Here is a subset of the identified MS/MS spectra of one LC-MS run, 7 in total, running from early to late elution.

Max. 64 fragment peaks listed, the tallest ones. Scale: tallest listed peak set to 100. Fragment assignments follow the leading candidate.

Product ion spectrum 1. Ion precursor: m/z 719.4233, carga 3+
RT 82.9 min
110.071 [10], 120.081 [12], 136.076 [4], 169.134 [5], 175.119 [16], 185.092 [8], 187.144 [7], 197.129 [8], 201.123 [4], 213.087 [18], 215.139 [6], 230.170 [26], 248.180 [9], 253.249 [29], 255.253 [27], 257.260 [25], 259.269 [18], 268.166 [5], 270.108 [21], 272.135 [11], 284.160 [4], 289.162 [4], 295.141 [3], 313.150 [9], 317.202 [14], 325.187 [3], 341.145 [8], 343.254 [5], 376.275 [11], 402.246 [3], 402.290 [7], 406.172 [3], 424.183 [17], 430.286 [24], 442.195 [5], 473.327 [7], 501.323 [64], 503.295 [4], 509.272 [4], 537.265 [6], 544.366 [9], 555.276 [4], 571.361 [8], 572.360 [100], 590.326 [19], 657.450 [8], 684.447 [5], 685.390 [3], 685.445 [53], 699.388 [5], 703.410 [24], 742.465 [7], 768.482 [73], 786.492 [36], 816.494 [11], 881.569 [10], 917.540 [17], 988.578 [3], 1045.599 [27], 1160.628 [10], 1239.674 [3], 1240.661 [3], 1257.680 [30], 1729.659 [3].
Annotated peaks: 175.119 y1 +R, 289.162 y2 +N, 402.246 y3 +I, 503.295 y4 +T, 590.326 y5 +S, 703.410 y6 +I, 816.494 y7 +I, 917.540 y8 +T, 988.578 y9 +A, 1045.599 y10 +G, 1160.628 y11 +D, 1257.680 y12 +P, 317.202 b1 +(tmt)-S, 430.286 b2 +L, 501.323 b3 +A, 572.360 b4 +A, 685.445 b5 +L, 786.492 b6 +T, 272.135 y2-NH3, 1239.674 y12-H2O, 1240.661 y12-NH3, 768.482 b6-H2O, 881.569 b7-H2O, 402.290 a2, 473.327 a3, 544.366 a4, 657.450 a5, 185.092 PD-CO internal, 187.144 LT-CO internal, 197.129 LT-H2O internal, 201.123 IS internal, 213.087 PD internal, 215.139 LT internal, 270.108 PDG internal, 341.145 PDGA internal, 442.195 PDGAT internal, 555.276 PDGATI internal, 230.170 whole tag
Rank 1: (tmt)-SLAALTIPDGATIISTINR
Confidence: confident, 99%
Mods: a TMT 6/10/11-plex tag on the N-terminus | Cleavages seen: 18 of 18 | Source protein: Ubiquinone biosynthesis O-methyltransferase, mitochondrial (COQ3, A0A9D4Y4Z0) | Protein positions: 198-216

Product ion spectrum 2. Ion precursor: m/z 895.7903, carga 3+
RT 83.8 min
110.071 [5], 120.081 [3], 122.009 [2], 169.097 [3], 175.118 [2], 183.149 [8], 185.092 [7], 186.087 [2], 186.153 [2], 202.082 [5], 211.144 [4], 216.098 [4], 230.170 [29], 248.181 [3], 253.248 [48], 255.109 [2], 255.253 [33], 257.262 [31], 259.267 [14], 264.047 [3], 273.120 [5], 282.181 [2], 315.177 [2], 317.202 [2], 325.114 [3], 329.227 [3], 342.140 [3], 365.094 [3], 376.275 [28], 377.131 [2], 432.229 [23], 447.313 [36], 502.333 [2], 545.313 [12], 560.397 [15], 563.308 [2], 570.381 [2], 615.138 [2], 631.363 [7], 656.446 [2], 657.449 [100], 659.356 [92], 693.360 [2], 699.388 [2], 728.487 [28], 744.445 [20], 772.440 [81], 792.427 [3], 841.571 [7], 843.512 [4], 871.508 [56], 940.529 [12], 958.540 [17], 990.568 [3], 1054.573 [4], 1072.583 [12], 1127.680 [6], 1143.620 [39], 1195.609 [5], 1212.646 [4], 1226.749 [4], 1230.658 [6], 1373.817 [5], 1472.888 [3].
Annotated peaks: 376.275 y1 +K[+229.1629], 447.313 y2 +A, 560.397 y3 +L, 657.449 y4 +P, 329.227 y4 2+, 728.487 y5 +A, 841.571 y6 +L, 990.568 y7 +C[+45.9877], 317.202 b1 +[+229.1629]-S, 432.229 b2 +D, 545.313 b3 +L, 659.356 b4 +N, 772.440 b5 +I, 871.508 b6 +V, 958.540 b7 +S, 1072.583 b8 +N, 1143.620 b9 +A, 1230.658 b10 +S, 940.529 b7-H2O, 1054.573 b8-H2O, 1212.646 b10-H2O, 631.363 a4, 744.445 a5, 843.512 a6, 169.097 AP internal, 183.149 PL-CO internal, 186.087 NA internal, 202.082 SN internal, 211.144 PL internal, 216.098 TN internal, 255.109 SNA-H2O internal, 264.047 NC[+45.9877] internal, 273.120 SNA internal, 282.181 LAP internal, 365.094 TNC[+45.9877] internal, 377.131 NC[+45.9877]L internal, 230.170 whole tag
Rank 1: [+229.1629]-SDLNIVSNASC[+45.9877]TTNC[+45.9877]LAPLAK[+229.1629]
Confidence: fairly confident, 90%

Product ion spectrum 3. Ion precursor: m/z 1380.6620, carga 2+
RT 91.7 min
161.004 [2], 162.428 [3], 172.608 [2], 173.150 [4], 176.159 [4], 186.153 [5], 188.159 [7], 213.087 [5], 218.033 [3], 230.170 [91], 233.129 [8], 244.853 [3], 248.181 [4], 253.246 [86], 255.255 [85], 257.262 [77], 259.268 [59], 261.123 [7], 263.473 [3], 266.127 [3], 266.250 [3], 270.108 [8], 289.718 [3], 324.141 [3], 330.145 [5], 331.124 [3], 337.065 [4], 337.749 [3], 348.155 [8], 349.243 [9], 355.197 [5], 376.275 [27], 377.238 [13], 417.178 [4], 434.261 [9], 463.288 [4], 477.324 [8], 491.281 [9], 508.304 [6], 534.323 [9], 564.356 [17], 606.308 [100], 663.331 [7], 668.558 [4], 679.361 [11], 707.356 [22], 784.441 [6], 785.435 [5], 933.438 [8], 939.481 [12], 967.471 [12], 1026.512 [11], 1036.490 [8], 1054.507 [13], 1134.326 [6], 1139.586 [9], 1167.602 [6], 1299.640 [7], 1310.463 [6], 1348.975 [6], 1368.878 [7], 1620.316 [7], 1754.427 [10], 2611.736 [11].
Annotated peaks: 376.275 y1 +K[+229.1629], 477.324 y2 +T, 564.356 y3 +S, 784.441 y5 +GY, 933.438 y6 +C[+45.9877], 377.238 b1 +[+229.1629]-F, 434.261 b2 +G, 491.281 b3 +G, 606.308 b4 +D, 707.356 b5 +T, 967.471 b7 +PY, 1054.507 b8 +S, 1036.490 b8-H2O, 349.243 a1, 463.288 a3, 679.361 a5, 939.481 a7, 1026.512 a8, 270.108 GPD internal, 330.145 PYS-H2O internal, 331.124 GGDT internal, 348.155 PYS internal, 417.178 FGPD internal, 230.170 whole tag
Rank 1: [+229.1629]-FGGDTPYSIMFGPDIC[+45.9877]GYSTK[+229.1629]
Confidence: fairly confident, 90%
Source protein: Calreticulin (KIW84_064128, A0A9D4WAS3) | Protein positions: 127-147

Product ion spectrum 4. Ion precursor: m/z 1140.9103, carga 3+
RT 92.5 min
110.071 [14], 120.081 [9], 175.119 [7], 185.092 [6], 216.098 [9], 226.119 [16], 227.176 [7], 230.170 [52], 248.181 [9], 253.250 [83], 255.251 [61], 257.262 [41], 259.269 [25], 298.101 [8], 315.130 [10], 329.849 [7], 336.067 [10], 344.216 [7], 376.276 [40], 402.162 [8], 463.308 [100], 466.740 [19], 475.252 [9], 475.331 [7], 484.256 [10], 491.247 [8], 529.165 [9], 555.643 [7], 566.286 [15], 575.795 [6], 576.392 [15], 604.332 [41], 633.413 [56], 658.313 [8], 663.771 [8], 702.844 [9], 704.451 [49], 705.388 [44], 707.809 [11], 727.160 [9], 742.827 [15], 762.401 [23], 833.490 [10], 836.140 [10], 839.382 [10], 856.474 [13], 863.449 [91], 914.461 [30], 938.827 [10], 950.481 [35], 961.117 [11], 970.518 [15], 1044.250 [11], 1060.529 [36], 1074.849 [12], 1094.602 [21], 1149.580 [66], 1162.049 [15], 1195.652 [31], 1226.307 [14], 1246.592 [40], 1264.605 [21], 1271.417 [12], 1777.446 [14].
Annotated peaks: 376.276 y1 +K[+229.1629], 463.308 y2 +S, 576.392 y3 +I, 633.413 y4 +G, 704.451 y5 +A, 833.490 y6 +E, 1094.602 y9 +GGF, 1195.652 y10 +T, 344.216 b1 +[+229.1629]-N, 491.247 b2 +M[+15.9949], 604.332 b3 +I, 762.401 b5 +TG, 863.449 b6 +T, 950.481 b7 +S, 1149.580 b9 +QA, 1264.605 b10 +D, 1060.529 b8-H2O, 1246.592 b10-H2O, 216.098 SQ internal, 227.176 LI internal, 315.130 QAD internal, 336.067 ADC[+45.9877] internal, 402.162 SQAD internal, 120.081 imm(F), 230.170 whole tag
Rank 1: [+229.1629]-NM[+15.9949]ITGTSQADC[+45.9877]AVLIIDSTTGGFEAGISK[+229.1629]
Confidence: fairly confident, 90%

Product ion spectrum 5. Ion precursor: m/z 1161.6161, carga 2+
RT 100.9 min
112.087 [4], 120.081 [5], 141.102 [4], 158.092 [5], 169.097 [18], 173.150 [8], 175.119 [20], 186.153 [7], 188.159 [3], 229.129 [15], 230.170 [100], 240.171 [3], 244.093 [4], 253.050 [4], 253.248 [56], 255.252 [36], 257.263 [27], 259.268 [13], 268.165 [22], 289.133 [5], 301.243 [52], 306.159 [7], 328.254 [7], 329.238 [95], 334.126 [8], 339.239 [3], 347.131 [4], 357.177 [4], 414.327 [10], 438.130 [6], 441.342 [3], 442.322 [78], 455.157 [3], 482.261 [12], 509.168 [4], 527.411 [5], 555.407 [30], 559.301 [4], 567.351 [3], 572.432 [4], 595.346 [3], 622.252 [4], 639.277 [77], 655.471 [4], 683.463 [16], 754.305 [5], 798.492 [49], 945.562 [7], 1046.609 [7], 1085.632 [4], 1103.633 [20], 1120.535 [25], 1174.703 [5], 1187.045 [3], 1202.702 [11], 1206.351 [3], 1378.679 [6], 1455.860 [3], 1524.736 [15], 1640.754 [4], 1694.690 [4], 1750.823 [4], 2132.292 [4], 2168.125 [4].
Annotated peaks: 175.119 y1 +R, 306.159 y2 +M, 455.157 y3 +C[+45.9877], 639.277 y5 +LA, 754.305 y6 +D, 1120.535 y10, 1524.736 y14, 329.238 b1 +[+229.1629]-V, 442.322 b2 +L, 555.407 b3 +L, 683.463 b4 +Q, 798.492 b5 +D, 945.562 b6 +F, 1046.609 b7 +T, 1103.633 b8 +G, 1202.702 b9 +V, 158.092 y1-NH3, 289.133 y2-NH3, 438.130 y3-NH3, 509.168 y4-NH3, 622.252 y5-NH3, 301.243 a1, 414.327 a2, 527.411 a3, 655.471 a4, 1174.703 a9, 141.102 PA-CO internal, 169.097 PA internal, 244.093 QD internal, 268.165 VPA internal, 334.126 LAC[+45.9877] internal, 357.177 LQD internal, 482.261 PAVVD internal, 595.346 PAVVDL internal, 112.087 imm(R-NH3), 120.081 imm(F), 230.170 whole tag
Rank 1: [+229.1629]-VLLQDFTGVPAVVDLAC[+45.9877]MR
Confidence: fairly confident, 90%

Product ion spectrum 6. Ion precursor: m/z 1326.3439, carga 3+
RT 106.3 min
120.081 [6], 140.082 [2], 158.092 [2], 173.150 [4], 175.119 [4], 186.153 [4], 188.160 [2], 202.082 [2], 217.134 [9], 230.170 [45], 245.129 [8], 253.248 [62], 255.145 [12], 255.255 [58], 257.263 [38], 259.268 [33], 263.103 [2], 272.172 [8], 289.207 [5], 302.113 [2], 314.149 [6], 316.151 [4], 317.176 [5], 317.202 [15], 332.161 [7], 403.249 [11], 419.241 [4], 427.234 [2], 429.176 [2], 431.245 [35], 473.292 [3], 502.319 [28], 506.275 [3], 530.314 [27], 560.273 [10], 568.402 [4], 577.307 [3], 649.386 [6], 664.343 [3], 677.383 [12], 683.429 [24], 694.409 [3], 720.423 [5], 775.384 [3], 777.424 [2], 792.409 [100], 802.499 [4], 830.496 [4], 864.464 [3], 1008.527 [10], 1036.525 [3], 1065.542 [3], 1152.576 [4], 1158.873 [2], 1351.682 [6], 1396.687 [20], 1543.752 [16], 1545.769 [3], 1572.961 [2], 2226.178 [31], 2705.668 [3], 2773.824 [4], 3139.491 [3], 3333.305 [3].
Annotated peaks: 175.119 y1 +R, 272.172 y2 +P, 419.241 y3 +F, 506.275 y4 +S, 577.307 y5 +A, 664.343 y6 +S, 777.424 y7 +L, 864.464 y8 +S, 1065.542 y10 +NS, 1152.576 y11 +S, 1396.687 y13 +PF, 1543.752 y14 +F, 1008.527 y16 2+ +K(tmt)D, 2226.178 y18 +PL, 317.202 b1 +(tmt)-S, 431.245 b2 +N, 530.314 b3 +V, 677.383 b4 +F, 792.409 b5 +D, 1036.525 b7 +PF, 1351.682 b10 +SLD, 158.092 y1-NH3, 255.145 y2-NH3, 245.129 y4-NH3 2+, 775.384 b5-NH3, 289.207 a1, 403.249 a2, 502.319 a3, 649.386 a4, 202.082 SN internal, 263.103 FD internal, 302.113 WD internal, 314.149 PFS-H2O internal, 316.151 SLD internal, 332.161 PFS internal, 473.292 K(tmt)D internal, 560.273 PFSLD internal, 568.402 PLK(tmt) internal, 683.429 DPLK(tmt) internal, 830.496 PLK(tmt)DF internal, 120.081 imm(F), 230.170 whole tag
Rank 1: (tmt)-SNVFDPFSLDVWDPLK(tmt)DFPFSNSSLSASFPR
Confidence: confident, 99%
Mods: a TMT 6/10/11-plex tag on the N-terminus and a TMT 6/10/11-plex tag on K16 | Cleavages seen: 21 of 30

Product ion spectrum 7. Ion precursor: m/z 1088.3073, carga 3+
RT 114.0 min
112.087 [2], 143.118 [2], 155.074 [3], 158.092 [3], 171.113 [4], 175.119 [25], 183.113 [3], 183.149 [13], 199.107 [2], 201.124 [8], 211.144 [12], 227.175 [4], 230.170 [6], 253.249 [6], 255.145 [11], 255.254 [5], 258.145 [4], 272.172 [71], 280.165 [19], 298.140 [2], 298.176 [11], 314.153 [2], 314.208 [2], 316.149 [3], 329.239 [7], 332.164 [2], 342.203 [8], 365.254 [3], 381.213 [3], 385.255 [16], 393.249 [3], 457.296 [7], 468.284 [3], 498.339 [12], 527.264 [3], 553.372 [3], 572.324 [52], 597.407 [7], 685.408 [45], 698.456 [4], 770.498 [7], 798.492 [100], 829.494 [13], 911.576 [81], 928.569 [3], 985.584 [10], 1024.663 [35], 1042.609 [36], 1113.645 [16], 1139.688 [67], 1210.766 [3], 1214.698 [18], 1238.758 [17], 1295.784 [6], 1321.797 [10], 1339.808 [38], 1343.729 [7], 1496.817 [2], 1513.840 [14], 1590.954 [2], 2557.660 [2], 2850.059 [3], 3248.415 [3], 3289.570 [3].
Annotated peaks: 175.119 y1 +R, 272.172 y2 +P, 385.255 y3 +I, 498.339 y4 +L, 597.407 y5 +V, 698.456 y6 +T, 829.494 y7 +M, 928.569 y8 +V, 985.584 y9 +G, 1042.609 y10 +G, 1113.645 y11 +A, 1214.698 y12 +T, 1343.729 y13 +E, 1513.840 y15 +GL, 329.239 b1 +(tmt)-V, 457.296 b2 +Q, 572.324 b3 +D, 685.408 b4 +L, 798.492 b5 +L, 911.576 b6 +L, 1024.663 b7 +L, 1139.688 b8 +D, 1238.758 b9 +V, 1339.808 b10 +T, 158.092 y1-NH3, 255.145 y2-NH3, 1496.817 y15-NH3, 1321.797 b10-H2O, 770.498 a5, 1210.766 a9, 143.118 LG-CO internal, 171.113 LG internal, 183.113 VT-H2O internal, 183.149 PL-CO internal, 199.107 TP internal, 201.124 VT internal, 211.144 PL internal, 227.175 LL internal, 258.145 SLG internal, 280.165 VTP-H2O internal, 298.140 DVT-H2O internal, 298.176 VTP internal, 314.153 VMT-H2O internal, 314.208 LSL internal, 316.149 DVT internal, 332.164 VMT internal, 342.203 DLL internal, 468.284 PLSLG internal, 112.087 imm(R-NH3), 230.170 whole tag
Rank 1: (tmt)-VQDLLLLDVTPLSLGLETAGGVMTVLIPR
Confidence: confident, 99%
Mods: a TMT 6/10/11-plex tag on the N-terminus | Cleavages seen: 24 of 28

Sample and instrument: The biological source of the sample is Lathyrus oleraceus subsp. oleraceus. Protein isolate from pea seeds, TMT labelling, fractionation into 8 fractions per plex, LC-MS/MS on Q Exactive. Protein digestion was performed with trypsin. Instrument = Q Exactive.